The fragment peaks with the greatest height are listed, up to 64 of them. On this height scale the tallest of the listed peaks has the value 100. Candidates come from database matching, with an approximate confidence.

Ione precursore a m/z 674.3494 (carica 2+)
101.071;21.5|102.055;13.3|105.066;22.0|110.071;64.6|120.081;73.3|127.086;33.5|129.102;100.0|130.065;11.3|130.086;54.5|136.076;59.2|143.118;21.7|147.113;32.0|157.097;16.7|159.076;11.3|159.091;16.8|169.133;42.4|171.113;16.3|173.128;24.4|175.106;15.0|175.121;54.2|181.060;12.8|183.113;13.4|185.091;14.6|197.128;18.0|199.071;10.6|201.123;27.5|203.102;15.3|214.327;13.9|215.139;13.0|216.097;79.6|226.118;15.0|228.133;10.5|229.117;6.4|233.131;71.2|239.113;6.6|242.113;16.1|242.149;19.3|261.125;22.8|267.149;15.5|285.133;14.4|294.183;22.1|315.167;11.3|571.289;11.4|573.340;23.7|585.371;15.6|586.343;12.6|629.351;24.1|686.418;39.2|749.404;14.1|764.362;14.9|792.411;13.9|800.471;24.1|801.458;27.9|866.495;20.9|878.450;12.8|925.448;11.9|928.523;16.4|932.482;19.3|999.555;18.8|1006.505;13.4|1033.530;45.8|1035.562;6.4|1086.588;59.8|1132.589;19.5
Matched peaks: 175.12 -> y1 +R; 585.37 -> y5; 686.42 -> y6 +T; 801.46 -> y7 +D; 932.48 -> y8 +M; 1033.53 -> y9 +T; 1132.59 -> y10 +V; 216.10 -> b2 +SQ; 315.17 -> b3 +V; 199.07 -> b2-NH3; 101.07 -> Q immonium
What it could be:
* SQVTMDTPLSIR [very strong, 99%]
Precursor error: -1.6 ppm
Bonds covered: 7 of 11
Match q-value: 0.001
Protein: G-protein coupled receptors family 1 profile domain-containing protein (DPMN_185318, A0A9D4DLZ0)
Position in protein: 321-332
Order not fixed by the main ion series: S1-Q2, P8-I11

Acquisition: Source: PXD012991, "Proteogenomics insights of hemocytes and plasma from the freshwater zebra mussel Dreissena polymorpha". The origin of the sample is Dreissena polymorpha. Proteogenomic study of zebra mussel hemolymph combining RNA-seq-derived protein databases with shotgun proteomics to discover immune proteins in hemocytes and plasma. Four hemolymph-derived protein samples were analysed. The protease here was trypsin. Recorded on Q Exactive.